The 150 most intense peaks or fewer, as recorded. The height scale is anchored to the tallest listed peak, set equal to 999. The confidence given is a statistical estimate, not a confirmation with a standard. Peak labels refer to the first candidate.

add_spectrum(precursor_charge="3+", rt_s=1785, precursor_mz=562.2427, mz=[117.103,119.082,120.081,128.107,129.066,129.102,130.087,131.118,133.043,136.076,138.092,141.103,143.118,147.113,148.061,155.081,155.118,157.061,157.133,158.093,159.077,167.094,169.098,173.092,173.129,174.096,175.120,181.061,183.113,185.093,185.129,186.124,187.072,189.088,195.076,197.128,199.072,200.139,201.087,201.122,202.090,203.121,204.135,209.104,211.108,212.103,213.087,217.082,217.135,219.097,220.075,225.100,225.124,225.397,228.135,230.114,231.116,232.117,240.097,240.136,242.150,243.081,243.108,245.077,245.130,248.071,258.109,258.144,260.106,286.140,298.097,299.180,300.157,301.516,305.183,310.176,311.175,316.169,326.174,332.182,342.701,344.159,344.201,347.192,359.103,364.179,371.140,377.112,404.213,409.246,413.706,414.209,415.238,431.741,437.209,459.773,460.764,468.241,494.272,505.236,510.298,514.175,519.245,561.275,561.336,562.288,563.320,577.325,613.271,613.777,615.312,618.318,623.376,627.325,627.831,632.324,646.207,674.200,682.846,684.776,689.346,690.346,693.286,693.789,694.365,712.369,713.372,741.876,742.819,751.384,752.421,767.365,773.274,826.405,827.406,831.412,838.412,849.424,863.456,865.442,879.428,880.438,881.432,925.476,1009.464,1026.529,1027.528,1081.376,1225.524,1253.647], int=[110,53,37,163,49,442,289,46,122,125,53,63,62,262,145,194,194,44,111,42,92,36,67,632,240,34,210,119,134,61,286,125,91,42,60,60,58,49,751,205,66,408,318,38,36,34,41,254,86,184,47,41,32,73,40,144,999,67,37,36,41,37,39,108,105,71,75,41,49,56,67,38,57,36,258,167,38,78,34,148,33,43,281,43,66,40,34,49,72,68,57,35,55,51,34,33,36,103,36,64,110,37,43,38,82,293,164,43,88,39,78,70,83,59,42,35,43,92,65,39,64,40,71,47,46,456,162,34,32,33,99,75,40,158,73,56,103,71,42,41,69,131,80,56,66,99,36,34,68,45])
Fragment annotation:
147.113  y1
204.135  y2
305.183  y3
468.241  y4
615.312  y5
712.369  y6
849.424  y7
1009.464  y8
505.236  y8++
1225.524  y10
613.271  y10++
693.286  y11++
742.819  y12++
201.087  b2
300.157  b3
129.102  y1-H2O
130.087  y1-NH3
186.124  y2-H2O
694.365  y6-H2O
831.412  y7-H2O
684.776  y11-NH3++
173.092  a2
359.103  C[+57.0215]SE-H2O internal
377.112  C[+57.0215]SE internal
514.175  SEC[+57.0215]H internal
120.081  immonium F
133.043  immonium C(cam)
136.076  immonium Y
174.096  a2 isotope
202.090  b2 isotope
613.777  y10++ isotope
693.789  y11++ isotope
713.372  y6 isotope
Peptide matches:
  AEVC[+57.0215]SEC[+57.0215]HPFYTGK: very high
Chemical formula: C72H105N19O24S2; Calculated mass: 1683.7021 Da; Bond coverage: 11 of 13; From protein: Large ribosomal subunit protein bL31 (rpmE, A0ABY6IBP4); Position in protein: 35-48; Organism: Streptomyces peucetius; Measured neutral mass: 1683.706 Da

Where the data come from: Species of origin: Streptomyces peucetius subsp. caesius. Peptides were generated by digestion with trypsin. MS instrument: Q Exactive HF | fragmentation: HCD.